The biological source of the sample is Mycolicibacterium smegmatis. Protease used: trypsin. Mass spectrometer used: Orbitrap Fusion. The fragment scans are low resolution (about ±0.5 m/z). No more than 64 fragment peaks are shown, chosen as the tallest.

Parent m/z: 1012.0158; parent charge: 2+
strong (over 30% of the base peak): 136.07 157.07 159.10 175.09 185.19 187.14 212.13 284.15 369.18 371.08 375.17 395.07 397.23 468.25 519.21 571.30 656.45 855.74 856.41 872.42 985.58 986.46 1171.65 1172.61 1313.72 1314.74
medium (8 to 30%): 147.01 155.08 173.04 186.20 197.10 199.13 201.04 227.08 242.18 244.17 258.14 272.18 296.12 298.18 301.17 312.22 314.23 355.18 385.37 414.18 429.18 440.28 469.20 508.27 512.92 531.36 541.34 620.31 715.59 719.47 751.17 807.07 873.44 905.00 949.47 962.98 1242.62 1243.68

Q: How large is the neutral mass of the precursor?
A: It is 2022.017 Da, since (m/z − 1.00728) × 2 gives that value.

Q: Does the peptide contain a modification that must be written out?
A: No.

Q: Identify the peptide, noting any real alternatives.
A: ALEPGELAAWLSEHSLGSR (0.99)

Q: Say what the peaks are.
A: 175.09 y1, 519.21 y5, 656.45 y6, 872.42 y8, 985.58 y9, 1171.65 y10, 1242.62 y11, 1313.72 y12, 807.07 y15(2+), 855.74 y16(2+), 185.19 b2, 314.23 b3, 468.25 b5, 244.17 y2-H2O, 301.17 y3-H2O, 296.12 b3-H2O, 440.28 a5, 157.07 a2 or y1-H2O, 159.10 Imm-W, 873.44 y8 isotope, 1172.61 y10 isotope, 1314.74 y12 isotope

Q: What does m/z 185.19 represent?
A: That peak, m/z 185.19, is b2: the first 2 residues (AL), charge 1+.

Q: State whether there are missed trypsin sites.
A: The peptide contains none.

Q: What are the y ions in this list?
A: y1, y5, y6, y8, y9, y10, y11, y12, y15 and y16.

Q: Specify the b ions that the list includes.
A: b2, b3 and b5.